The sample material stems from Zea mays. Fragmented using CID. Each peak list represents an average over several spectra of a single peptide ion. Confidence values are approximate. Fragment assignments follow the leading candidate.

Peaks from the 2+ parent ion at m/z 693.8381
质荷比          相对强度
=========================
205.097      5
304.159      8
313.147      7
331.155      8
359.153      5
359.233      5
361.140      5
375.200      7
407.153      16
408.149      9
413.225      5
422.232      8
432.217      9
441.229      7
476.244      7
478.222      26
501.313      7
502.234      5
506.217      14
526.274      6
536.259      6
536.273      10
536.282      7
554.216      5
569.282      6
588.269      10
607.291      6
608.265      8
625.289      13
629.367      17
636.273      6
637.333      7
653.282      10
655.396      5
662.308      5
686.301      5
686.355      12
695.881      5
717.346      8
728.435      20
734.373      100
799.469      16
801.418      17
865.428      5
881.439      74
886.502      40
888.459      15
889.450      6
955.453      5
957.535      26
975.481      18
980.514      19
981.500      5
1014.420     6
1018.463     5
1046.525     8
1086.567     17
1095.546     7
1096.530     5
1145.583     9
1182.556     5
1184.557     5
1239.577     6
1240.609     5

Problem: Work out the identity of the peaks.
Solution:
m/z 422.232: y3
m/z 536.282: y4
m/z 637.333: y5
m/z 734.373: y6
m/z 881.439: y7
m/z 441.229: y7^2
m/z 980.514: y8
m/z 1095.546: y9
m/z 1182.556: y10
m/z 1239.577: y11
m/z 205.097: b2
m/z 407.153: b4
m/z 506.217: b5
m/z 653.282: b6
m/z 717.346: y6-NH3
m/z 432.217: y7-H2O^2
m/z 478.222: a5
m/z 625.289: a6
m/z 313.147: internal-PTN
m/z 359.153: internal-GSDV
m/z 588.269: internal-PTNFQ
m/z 408.149: b4 13C

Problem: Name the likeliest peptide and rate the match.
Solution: FGSDVFPTNFQK
Estimated confidence: very strong